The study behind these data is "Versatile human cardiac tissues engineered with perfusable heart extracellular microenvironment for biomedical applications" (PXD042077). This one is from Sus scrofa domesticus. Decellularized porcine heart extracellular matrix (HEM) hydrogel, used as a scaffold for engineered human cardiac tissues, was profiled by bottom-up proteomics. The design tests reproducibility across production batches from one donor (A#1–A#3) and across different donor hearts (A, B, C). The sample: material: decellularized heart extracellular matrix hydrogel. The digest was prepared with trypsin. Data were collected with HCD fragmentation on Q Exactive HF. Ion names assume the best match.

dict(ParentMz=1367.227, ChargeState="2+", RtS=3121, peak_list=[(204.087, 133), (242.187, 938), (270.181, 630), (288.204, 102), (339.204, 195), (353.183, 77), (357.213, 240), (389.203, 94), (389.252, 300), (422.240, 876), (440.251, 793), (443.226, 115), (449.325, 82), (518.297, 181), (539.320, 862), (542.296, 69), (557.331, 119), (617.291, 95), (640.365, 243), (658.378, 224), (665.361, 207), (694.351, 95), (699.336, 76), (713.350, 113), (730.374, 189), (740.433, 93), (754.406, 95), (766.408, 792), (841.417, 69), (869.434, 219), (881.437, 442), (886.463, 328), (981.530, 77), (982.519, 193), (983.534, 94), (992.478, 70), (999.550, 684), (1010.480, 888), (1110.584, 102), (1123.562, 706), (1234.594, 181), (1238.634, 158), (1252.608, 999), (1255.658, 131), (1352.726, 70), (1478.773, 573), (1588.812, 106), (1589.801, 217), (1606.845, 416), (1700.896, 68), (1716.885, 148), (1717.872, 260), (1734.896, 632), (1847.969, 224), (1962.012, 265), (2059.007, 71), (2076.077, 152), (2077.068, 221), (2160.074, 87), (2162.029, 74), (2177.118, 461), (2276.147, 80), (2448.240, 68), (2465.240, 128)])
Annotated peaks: 242.187 [a(2)], 270.181 [b(2)], 288.204 [y(2)], 339.204 [b(3)-H2O], 357.213 [b(3)], 389.203 [int STVT], 389.252 [y(3)], 440.251 [b(4)-H2O], 443.226 [int TNNI], 518.297 [y(4)], 539.320 [b(5)-H2O], 557.331 [b(5)], 640.365 [b(6)-H2O], 658.378 [b(6)], 665.361 [y(5)], 754.406 [b(7)-H2O], 766.408 [y(6)], 869.434 [b(8)-NH3], 881.437 [y(7)], 886.463 [b(8)], 982.519 [b(9)-NH3], 992.478 [y(8)-H2O], 999.550 [b(9)], 1010.480 [y(8)], 1110.584 [b(10)-NH3], 1123.562 [y(9)], 1234.594 [y(10)-H2O], 1238.634 [b(11)-NH3], 1252.608 [y(10)], 1255.658 [b(11)], 1478.773 [y(12)], 1588.812 [y(13)-H2O], 1589.801 [y(13)-NH3], 1606.845 [y(13)], 1716.885 [y(14)-H2O], 1717.872 [y(14)-NH3], 1734.896 [y(14)], 1847.969 [y(15)], 1962.012 [y(16)], 2076.077 [y(17)], 2077.068 [y(17) isotope], 2160.074 [y(18)-NH3], 2177.118 [y(18)]
Best candidate: [+57.0215]-VISTVTNNIQQIIEIEDTFETLR, possible, 45% or none of these, possible, 55%